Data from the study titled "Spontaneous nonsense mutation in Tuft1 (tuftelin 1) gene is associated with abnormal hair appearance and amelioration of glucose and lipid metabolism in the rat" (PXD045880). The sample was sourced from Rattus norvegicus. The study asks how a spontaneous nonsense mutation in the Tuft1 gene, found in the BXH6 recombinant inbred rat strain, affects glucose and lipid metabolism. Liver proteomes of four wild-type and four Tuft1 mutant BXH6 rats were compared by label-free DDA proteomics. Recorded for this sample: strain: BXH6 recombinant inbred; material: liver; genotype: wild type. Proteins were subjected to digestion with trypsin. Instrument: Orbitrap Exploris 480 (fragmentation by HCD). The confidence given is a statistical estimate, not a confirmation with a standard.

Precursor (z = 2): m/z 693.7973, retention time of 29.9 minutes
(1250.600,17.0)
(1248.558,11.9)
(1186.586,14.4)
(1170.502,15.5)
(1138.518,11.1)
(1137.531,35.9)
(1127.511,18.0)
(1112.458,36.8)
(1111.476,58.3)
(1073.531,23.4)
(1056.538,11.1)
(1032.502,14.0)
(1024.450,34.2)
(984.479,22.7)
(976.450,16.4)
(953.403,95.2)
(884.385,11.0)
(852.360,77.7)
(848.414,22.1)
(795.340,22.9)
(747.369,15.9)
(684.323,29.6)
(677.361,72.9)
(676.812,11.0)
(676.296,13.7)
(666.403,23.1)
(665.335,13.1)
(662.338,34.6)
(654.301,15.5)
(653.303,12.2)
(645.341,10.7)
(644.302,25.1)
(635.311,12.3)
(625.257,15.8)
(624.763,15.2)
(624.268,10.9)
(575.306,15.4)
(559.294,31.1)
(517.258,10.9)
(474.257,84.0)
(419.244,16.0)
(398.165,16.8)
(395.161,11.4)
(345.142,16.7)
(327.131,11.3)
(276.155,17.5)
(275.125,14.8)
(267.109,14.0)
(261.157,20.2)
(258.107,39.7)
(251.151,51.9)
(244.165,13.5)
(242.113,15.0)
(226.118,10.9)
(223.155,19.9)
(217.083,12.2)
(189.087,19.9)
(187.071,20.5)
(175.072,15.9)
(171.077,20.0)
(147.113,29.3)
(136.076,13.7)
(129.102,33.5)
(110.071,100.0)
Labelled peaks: 147.113 is y1 +K; 276.155 is y2 +E; 474.257 is y4 +PT; 575.306 is y5 +T; 795.340 is y7 +C(mmts)A; 852.360 is y8 +G; 953.403 is y9 +T; 1024.450 is y10 +A; 1111.476 is y11 +S; 175.072 is b2 +SS; 129.102 is y1-H2O; 258.107 is b3-H2O; 345.142 is b4-H2O
Candidate: SSTSATGC(mmts)ATPTEK, probability 99%
Modifications: methylthio (MMTS) blocking on C8
Molecular formula: C53H91N15O24S2
Error: -0.2 ppm
Intensity explained: 34%
Bonds covered: 10 of 13
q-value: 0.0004
Order taken from the database: C8-A9, P11-T12